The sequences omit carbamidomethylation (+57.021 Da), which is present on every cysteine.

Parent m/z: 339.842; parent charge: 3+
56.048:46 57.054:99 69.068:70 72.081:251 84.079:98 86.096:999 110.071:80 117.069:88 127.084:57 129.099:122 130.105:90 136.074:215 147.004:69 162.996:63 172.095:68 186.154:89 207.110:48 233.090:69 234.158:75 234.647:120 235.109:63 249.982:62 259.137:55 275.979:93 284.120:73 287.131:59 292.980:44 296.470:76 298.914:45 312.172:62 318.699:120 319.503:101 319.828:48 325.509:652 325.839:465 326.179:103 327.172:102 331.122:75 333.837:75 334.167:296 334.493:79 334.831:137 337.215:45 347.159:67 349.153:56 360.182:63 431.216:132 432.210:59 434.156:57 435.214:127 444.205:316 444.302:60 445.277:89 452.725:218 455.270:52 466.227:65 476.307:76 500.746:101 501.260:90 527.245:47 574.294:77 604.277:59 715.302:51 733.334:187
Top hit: ITAQEHYR, probability 0.80
Neutral mass: 1016.504 Da
Marked peaks: Imm-L/I (86.096) | Imm-H (110.071) | Imm-Y (136.074) | p-H2O+++ (333.837) | p-NH3+++ (334.167) | y7-NH3++ (444.205) | y7++ (452.725) | y4 (604.277) | y5-NH3 (715.302)

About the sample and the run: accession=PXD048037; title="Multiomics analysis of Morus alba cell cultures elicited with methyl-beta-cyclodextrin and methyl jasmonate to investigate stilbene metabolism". The sample analysed here came from Morus alba. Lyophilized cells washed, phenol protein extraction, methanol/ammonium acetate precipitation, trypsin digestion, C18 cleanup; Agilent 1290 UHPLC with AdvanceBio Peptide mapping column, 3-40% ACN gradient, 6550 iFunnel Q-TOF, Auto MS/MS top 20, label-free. Proteolytic enzyme: trypsin. Run on 6550 iFunnel Q-TOF LC/MS, fragmented with CID.